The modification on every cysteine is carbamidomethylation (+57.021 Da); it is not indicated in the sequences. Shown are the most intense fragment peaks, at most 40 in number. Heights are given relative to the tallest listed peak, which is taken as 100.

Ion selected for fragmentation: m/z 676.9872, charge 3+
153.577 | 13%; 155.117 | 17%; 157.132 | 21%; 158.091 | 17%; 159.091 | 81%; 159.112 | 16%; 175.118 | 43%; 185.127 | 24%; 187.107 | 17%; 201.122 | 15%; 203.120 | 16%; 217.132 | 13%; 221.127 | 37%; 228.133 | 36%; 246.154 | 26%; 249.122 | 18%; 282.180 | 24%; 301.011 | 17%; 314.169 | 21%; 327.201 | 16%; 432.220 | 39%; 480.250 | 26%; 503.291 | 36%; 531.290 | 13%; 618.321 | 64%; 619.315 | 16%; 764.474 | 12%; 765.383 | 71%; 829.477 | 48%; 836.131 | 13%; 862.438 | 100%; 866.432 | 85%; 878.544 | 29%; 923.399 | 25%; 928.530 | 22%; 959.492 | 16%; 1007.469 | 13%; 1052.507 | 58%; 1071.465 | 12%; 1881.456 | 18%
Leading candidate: TFM(+15.99)LHYNFPPFSVGEAR (prob. 98%)
Calculated mass: 2027.9564 Da; Precursor error: -8.2 ppm; Intensity explained: 44%; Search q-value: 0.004; From protein: Polyribonucleotide nucleotidyltransferase (pnp, A0A0K2GJQ2); Location: 373-389; Taxon: Nitrospira moscoviensis; Order not shown by the fragments: T1-F2, M3-N7, G14-E15
Explained peaks:
- 158.091: y1-NH3
- 159.112: int. SV-CO
- 175.118: y1
- 187.107: int. SV
- 221.127: a2
- 246.154: y2
- 249.122: b2
- 432.220: y4
- 480.250: y9 2+
- 531.290: y5
- 618.321: y6
- 765.383: y7
- 862.438: y8
- 923.399: b7
- 959.492: y9

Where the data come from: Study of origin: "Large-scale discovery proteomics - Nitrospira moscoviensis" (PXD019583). Sample species: Nitrospira moscoviensis. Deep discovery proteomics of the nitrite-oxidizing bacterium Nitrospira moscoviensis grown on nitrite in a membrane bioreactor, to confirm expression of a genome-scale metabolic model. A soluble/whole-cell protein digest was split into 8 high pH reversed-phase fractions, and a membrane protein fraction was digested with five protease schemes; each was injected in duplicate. The sample: run type: fraction series; strain: M-1; genome: NZ_CP011801.1; material: cells; medium: NOB mineral salts medium with nitrite; setting: membrane bioreactor, steady state; extract: soluble protein fraction, high pH reversed-phase fractionated; fraction: high pH fraction 8. The protein sample was treated with trypsin for digestion. Analysis was carried out on Q Exactive.